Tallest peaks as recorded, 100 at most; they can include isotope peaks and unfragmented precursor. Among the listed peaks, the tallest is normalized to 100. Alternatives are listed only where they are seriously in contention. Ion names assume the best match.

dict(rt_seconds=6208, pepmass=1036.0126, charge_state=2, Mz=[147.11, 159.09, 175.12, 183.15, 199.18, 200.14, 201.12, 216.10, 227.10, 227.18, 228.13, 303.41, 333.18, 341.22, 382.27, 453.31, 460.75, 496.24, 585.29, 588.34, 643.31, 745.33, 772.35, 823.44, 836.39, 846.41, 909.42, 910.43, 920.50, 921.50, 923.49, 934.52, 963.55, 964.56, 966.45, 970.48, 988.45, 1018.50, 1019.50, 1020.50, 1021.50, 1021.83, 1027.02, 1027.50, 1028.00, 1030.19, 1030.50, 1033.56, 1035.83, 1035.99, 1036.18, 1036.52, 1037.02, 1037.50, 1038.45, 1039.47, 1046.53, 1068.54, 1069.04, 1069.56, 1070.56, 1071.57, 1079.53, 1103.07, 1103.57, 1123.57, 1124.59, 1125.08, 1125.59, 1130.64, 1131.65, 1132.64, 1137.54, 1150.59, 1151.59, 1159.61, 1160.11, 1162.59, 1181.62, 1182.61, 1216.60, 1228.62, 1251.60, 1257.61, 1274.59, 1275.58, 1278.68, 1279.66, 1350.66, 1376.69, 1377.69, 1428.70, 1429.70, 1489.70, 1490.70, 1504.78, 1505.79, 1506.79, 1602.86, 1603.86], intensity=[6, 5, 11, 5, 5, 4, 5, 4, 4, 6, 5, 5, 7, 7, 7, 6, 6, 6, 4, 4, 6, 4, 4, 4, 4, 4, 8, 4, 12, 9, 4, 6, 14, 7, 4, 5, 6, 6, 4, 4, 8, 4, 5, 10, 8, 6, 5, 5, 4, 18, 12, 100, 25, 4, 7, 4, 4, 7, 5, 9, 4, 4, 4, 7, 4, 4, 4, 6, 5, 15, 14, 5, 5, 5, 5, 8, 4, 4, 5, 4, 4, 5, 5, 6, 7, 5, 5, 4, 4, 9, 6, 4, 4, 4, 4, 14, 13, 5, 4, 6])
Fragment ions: 147.11 (y1), 333.18 (y3), 382.27 (b2), 453.31 (b3), 496.24 (y4), 643.31 (y5), 745.33 (y12 2+), 772.35 (y6), 909.42 (y7), 910.43 (y7 isotope), 934.52 (b7), 1027.02 (prec-H2O 2+), 1027.50 (prec-NH3 2+), 1028.00 (prec-NH3 2+ isotope), 1033.56 (b8), 1038.45 (y8), 1137.54 (y9), 1162.59 (b9), 1274.59 (y10), 1275.58 (y10 isotope), 1428.70 (b11), 1429.70 (b11 isotope), 1489.70 (y12), 1490.70 (y12 isotope)
Peptide call: (myr)-GNAESQHVEHEFYGEK
Estimated confidence: probable
PTMs: myristoylation on the N-terminus | Chemical formula: C94H139N23O30 | Precursor mass error: +2.3 ppm | Protein match: Rho guanine nucleotide exchange factor TIAM1 (TIAM1, Q13009) | Observed mass: 2070.011 Da

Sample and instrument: Origin (species): Homo sapiens. Sample conditions: material: anti-Flag immunoprecipitate from whole-cell lysate; extract: Flag affinity pull-down, SDS-PAGE gel bands. The digest was prepared with trypsin. Fragmentation was carried out by HCD, with Q Exactive HF as the instrument.